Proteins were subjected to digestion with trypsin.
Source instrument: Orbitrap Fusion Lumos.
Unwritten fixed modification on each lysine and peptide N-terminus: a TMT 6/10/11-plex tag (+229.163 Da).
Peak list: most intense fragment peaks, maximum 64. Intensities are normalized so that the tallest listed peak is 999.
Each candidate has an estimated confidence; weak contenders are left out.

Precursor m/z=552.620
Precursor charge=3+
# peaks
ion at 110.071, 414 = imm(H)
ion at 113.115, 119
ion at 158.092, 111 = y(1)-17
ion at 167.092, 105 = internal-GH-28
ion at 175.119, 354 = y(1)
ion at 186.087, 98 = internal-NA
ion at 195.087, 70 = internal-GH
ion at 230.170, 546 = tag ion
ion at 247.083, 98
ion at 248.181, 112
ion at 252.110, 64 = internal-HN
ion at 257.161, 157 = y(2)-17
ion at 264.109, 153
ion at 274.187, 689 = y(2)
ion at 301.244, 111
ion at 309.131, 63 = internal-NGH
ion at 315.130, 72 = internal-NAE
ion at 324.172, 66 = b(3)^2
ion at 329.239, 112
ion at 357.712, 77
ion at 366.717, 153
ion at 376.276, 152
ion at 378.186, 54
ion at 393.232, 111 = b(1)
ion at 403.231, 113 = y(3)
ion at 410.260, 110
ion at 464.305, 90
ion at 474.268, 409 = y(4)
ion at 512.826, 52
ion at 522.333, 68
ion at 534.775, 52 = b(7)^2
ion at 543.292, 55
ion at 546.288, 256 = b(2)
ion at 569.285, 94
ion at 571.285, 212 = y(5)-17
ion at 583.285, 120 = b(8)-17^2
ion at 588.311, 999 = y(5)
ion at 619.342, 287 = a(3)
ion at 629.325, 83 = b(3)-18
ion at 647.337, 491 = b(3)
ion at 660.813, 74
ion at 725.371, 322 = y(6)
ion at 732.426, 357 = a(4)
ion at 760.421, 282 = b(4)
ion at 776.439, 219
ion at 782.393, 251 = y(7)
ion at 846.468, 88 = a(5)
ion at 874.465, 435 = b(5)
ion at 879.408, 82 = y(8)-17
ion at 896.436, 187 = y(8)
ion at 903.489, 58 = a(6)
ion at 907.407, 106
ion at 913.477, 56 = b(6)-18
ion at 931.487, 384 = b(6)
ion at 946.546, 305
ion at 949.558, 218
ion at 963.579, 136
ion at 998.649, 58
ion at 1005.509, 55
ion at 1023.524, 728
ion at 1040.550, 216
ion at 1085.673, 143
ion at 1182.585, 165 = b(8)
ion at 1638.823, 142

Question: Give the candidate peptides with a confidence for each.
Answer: {"YH(ox)TINGHNAEVR": "fairly high, 90%"}

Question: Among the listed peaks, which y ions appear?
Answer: y1, y2, y3, y4, y5, y6, y7 and y8.

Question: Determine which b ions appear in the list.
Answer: b1, b2, b3, b4, b5, b6, b7 and b8.

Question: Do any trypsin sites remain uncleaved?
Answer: It has none.